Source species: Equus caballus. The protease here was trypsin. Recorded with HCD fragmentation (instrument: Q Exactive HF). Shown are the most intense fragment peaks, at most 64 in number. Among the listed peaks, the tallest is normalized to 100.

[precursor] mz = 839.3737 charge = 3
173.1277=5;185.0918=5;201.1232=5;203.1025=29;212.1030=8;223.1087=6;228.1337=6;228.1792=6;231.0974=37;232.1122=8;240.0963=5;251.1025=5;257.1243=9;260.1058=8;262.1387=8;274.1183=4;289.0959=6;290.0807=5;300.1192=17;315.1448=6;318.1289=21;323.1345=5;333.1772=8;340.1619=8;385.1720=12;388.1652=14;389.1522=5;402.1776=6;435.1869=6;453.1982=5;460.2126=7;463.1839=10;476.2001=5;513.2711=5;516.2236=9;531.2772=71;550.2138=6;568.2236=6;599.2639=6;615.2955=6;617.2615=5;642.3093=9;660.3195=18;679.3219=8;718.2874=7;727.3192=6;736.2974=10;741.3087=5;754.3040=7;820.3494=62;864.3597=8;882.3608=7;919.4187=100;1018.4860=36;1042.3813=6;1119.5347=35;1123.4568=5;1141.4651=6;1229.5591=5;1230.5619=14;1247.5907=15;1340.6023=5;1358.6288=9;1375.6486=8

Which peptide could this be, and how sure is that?
TESYSWQC(cam)VQQTVVC(cam)EPTADK
Estimated probability: 99%
Runners-up: none found

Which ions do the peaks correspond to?
m/z 173.1277: internal-TV-CO
m/z 201.1232: internal-TV
m/z 203.1025: a2
m/z 223.1087: internal-SY-CO
m/z 228.1337: internal-VQ
m/z 231.0974: b2
m/z 232.1122: internal-C(cam)V-CO
m/z 251.1025: internal-SY
m/z 257.1243: internal-QQ
m/z 260.1058: internal-C(cam)V
m/z 262.1387: y2
m/z 274.1183: internal-SW
m/z 289.0959: internal-QC(cam)
m/z 290.0807: internal-C(cam)E
m/z 300.1192: b3-H2O
m/z 315.1448: internal-WQ
m/z 318.1289: b3
m/z 333.1772: y3
m/z 385.1720: internal-PTAD
m/z 388.1652: internal-QC(cam)V
m/z 402.1776: internal-SWQ
m/z 460.2126: y8++
m/z 463.1839: b4-H2O
m/z 513.2711: y5-H2O
m/z 516.2236: internal-QC(cam)VQ
m/z 531.2772: y5
m/z 550.2138: b5-H2O
m/z 568.2236: b5
m/z 615.2955: y11-H2O++
m/z 642.3093: y6-H2O
m/z 660.3195: y6
m/z 679.3219: y12-H2O++
m/z 736.2974: b6-H2O
m/z 754.3040: b6
m/z 820.3494: y7
m/z 882.3608: b7
m/z 919.4187: y8
m/z 1018.4860: y9
m/z 1119.5347: y10
m/z 1123.4568: b9-H2O
m/z 1141.4651: b9
m/z 1230.5619: y11-NH3
m/z 1247.5907: y11
m/z 1358.6288: y12-NH3
m/z 1375.6486: y12

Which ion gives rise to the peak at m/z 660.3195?
The signal at m/z 660.3195 corresponds to y6, namely the last 6 residues (EPTADK), charge 1+.

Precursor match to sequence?
From the calculated m/z, 839.3738, an error of -0.1 ppm follows.

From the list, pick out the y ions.
y2, y3, y5, y6, y7, y8, y9, y10, y11 and y12.